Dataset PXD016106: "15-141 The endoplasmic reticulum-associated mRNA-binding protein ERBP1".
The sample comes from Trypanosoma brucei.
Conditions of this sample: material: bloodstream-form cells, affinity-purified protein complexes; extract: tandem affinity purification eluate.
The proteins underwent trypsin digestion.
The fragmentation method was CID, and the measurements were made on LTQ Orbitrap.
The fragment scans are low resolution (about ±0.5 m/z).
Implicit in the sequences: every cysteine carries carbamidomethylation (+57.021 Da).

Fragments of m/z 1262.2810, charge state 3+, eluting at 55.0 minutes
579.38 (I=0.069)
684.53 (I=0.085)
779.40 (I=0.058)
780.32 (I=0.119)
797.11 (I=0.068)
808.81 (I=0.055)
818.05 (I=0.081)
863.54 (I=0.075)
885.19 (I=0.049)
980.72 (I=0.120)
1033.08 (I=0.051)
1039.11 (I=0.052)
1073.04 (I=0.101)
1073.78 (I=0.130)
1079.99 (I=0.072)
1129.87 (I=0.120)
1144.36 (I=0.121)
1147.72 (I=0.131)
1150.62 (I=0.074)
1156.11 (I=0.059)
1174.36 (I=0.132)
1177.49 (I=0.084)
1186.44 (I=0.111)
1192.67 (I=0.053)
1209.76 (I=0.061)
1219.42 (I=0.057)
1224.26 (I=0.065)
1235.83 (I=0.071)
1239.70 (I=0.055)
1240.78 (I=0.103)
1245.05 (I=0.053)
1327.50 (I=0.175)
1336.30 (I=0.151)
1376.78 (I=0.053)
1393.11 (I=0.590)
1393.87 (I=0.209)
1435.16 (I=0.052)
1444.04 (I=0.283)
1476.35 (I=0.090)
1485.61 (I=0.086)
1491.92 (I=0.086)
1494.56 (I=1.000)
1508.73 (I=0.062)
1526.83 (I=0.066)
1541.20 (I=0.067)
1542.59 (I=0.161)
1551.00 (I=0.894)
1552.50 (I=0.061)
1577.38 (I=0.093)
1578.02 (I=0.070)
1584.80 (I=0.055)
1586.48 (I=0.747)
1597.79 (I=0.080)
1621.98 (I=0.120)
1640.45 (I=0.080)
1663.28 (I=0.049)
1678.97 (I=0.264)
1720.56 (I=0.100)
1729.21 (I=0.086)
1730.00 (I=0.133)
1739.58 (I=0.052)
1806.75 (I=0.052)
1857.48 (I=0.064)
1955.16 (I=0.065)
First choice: LNVTNAALTTNAQTLLGQLNVEHFGN[Deamidated]EETDDAVDR
Conf.: 30%
Also possible: LNVTNAALTTNAQTLLGQ[Deamidated]LNVEHFGNEETDDAVDR 25%; LNVTNAALTTNAQTLLGQLN[Deamidated]VEHFGNEETDDAVDR 20%
The doubt is over which residue is modified.
Annotated peaks, taking the likeliest candidate: {"818.05": "y14++", "980.72": "y17++", "1073.78": "y19++", "1129.87": "y20++", "1186.44": "y21++", "1444.04": "y26++", "1494.56": "y27++", "1551.00": "y28++", "1586.48": "y29++", "1730.00": "y32++", "684.53": "b7", "1526.83": "b15", "1663.28": "b31++", "1177.49": "y21-H2O++", "1435.16": "y26-H2O++", "1485.61": "y27-H2O++", "779.40": "b8-H2O", "780.32": "b8-NH3", "1508.73": "b15-H2O", "1739.58": "b33-H2O++", "1621.98": "b16-H2O or y30++", "1678.97": "b17-H2O or y31++"}